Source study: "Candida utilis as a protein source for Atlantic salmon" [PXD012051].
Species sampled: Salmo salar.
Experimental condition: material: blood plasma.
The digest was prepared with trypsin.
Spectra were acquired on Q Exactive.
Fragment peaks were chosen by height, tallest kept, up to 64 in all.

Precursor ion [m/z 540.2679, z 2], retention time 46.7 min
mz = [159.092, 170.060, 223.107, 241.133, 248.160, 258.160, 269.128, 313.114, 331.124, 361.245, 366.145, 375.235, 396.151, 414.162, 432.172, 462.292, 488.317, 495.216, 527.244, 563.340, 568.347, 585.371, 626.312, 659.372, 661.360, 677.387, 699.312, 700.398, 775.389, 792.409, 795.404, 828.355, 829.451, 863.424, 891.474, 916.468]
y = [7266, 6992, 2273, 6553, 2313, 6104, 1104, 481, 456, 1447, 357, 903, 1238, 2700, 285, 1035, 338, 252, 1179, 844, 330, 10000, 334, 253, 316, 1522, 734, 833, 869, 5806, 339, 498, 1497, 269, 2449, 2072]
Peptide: YSEDPITVR
Match confidence: strong, 90%
Close rivals: none
Precursor error: -7.6 ppm; Neutral mass: 1078.521 Da; Specificity: one end was not made by the enzyme
Peaks accounted for:
  585.371 y5
  223.107 a2
  916.468 y8
  829.451 y7
  375.235 y3
  700.398 y6
  488.317 y4
  568.347 y5-17